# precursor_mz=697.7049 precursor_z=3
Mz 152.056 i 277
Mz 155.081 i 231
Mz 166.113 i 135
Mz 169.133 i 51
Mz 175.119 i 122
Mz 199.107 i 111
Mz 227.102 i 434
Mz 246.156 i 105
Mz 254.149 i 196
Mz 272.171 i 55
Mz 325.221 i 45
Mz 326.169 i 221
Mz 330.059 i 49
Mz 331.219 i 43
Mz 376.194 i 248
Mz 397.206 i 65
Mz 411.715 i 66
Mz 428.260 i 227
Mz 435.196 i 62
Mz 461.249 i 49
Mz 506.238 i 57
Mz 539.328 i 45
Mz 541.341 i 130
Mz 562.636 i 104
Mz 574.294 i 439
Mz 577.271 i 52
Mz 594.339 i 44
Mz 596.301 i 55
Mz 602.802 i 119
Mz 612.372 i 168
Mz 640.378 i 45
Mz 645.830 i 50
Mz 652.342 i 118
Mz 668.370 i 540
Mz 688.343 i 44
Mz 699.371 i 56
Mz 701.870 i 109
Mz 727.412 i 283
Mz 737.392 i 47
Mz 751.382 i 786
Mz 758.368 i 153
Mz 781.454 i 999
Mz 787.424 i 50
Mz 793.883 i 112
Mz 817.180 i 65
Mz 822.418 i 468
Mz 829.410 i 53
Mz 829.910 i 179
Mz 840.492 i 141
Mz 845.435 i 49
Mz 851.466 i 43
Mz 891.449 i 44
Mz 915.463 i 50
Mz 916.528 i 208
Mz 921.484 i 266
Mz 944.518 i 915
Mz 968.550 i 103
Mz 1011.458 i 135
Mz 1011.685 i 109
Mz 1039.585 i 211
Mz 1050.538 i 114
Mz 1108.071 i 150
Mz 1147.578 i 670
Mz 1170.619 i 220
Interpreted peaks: no ion series assigned
Top candidate: not identified

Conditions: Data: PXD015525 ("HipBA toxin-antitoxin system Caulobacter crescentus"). This one is from Caulobacter vibrioides NA1000. Sample details: strain: NA1000; material: cells; genotype: wild type; time: exponential phase; medium: PYE; extract: SCX fraction, IMAC phosphopeptide enrichment. Cleavage enzyme: trypsin. How were the spectra acquired? On Q Exactive, using HCD.